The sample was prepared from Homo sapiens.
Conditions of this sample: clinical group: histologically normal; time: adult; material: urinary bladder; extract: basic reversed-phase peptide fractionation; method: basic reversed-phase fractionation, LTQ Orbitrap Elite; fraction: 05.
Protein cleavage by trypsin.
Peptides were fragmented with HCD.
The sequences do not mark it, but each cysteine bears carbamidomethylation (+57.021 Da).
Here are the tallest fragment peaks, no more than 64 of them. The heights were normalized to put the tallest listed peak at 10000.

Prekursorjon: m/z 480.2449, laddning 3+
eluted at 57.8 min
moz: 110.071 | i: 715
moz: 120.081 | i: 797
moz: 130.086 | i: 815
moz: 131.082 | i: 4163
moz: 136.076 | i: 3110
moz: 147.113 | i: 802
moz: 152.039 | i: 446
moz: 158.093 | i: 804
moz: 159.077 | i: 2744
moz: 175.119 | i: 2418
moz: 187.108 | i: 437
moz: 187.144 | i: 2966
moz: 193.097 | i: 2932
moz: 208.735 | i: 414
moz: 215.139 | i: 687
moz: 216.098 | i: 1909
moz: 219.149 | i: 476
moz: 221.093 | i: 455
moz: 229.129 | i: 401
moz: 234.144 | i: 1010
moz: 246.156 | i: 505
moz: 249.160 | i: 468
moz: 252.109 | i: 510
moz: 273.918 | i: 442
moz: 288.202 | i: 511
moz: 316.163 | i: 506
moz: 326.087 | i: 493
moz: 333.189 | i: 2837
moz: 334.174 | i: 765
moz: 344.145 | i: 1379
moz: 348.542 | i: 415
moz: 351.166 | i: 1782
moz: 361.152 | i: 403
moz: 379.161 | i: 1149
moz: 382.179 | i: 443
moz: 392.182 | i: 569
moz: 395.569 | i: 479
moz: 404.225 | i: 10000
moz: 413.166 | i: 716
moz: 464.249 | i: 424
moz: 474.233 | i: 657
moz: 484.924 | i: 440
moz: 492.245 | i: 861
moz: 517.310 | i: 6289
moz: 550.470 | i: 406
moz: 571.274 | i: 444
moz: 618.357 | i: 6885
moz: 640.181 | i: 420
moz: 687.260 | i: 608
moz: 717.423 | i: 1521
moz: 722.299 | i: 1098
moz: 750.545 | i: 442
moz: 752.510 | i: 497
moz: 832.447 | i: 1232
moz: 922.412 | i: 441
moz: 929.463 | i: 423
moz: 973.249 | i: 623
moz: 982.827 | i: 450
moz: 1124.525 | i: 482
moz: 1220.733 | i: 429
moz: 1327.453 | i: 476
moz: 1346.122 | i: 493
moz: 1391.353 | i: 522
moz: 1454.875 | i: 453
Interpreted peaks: y(1) at 175.119, y(2) at 246.156, y(3) at 333.189, y(4) at 404.225, y(5) at 517.310, y(6) at 618.357, y(7) at 717.423, y(8) at 832.447, b(2) at 159.077, b(3) at 216.098, b(4) at 379.161, b(5) at 492.245, b(7) at 722.299, b(9) at 922.412, y(1)-NH3 at 158.093, y(2)-NH3 at 229.129, y(3)-NH3 at 316.163, y(9)-H2O at 929.463, b(4)-H2O at 361.152, a(2) at 131.082, a(4) at 351.166, a(5) at 464.249, int TL-CO at 187.144, int GY-CO at 193.097, int TL at 215.139, int GY at 221.093, int GYL at 334.174, int LDD at 344.145, int YLD at 392.182, imm Y at 136.076
Assignment: SAGYLDDVTLASAR (prob. 0.99)
Elemental formula: C61H99N17O23
Monoisotopic mass: 1437.7100 Da
Error: +2.0 ppm
Matched intensity: 77%
Backbone bonds with an ion: 12 of 13
Protein's organism: Homo sapiens
Neutral mass: 1437.713 Da
Residues the ladder does not order: S1-A2